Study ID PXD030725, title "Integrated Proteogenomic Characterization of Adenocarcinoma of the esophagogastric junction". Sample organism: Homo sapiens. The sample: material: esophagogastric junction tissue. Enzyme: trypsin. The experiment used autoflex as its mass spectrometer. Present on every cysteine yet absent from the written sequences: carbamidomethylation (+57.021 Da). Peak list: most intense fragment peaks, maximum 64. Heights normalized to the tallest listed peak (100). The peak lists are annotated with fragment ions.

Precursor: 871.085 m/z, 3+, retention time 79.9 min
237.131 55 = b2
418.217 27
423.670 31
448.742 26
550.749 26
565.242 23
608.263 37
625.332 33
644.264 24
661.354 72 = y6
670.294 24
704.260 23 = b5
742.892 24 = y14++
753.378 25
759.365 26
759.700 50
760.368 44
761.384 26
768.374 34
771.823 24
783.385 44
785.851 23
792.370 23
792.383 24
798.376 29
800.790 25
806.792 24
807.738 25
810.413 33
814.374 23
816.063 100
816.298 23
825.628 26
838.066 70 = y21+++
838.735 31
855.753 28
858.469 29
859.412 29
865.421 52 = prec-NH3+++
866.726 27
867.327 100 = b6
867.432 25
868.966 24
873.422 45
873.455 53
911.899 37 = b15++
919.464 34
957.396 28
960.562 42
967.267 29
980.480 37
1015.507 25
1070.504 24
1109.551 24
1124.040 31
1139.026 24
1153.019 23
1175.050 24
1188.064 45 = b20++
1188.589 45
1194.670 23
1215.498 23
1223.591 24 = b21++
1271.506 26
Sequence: VHCCFYFISPFGHGLKPLDVAF, 80%; anything else, 20%